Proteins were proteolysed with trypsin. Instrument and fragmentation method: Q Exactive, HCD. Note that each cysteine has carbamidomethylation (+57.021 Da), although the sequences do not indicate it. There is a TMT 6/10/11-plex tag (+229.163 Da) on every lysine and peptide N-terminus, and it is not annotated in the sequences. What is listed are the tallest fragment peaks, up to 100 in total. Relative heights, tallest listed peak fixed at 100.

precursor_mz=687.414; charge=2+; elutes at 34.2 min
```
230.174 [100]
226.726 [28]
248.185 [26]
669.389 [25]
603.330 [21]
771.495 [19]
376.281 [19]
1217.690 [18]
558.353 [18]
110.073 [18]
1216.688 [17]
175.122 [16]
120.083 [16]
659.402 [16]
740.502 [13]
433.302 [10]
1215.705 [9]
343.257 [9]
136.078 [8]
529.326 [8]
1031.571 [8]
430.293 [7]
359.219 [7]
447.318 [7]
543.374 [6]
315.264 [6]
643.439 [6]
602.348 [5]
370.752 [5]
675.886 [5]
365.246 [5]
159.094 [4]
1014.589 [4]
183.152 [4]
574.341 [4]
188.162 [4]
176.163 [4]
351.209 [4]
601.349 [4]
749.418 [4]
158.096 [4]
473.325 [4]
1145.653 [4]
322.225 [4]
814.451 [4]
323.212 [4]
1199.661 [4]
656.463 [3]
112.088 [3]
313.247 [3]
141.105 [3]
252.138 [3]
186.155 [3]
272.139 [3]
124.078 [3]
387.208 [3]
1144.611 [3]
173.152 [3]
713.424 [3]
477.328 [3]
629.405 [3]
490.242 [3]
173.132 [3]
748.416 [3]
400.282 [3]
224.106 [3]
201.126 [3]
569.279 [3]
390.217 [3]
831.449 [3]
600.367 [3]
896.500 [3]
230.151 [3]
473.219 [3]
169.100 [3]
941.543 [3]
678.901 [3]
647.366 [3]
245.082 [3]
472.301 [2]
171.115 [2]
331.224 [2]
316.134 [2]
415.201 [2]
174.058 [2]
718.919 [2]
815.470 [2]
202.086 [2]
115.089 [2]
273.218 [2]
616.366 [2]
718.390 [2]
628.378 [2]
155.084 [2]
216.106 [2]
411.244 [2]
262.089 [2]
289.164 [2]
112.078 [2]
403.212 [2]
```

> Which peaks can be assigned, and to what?
y1 175.122, y2 289.164, y3 403.212, y4 490.242, y5 603.330, y7 831.449, y9 1031.571, b1 343.257, b2 430.293, b3 543.374, b4 656.463, b5 771.495, y1-NH3 158.096, y2-NH3 272.139, y4-NH3 473.219, a1 315.264, precursor-NH3(2+) 678.901, immonium R-NH3 112.088, tag ion 230.174

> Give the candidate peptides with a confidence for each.
LSLLDLSNNR (firm, 99%)

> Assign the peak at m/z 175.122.
Ion y1 is the peak at m/z 175.122: the last residue (R), charge 1+.

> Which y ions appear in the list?
y1, y2, y3, y4, y5, y7 and y9.

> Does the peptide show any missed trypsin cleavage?
None.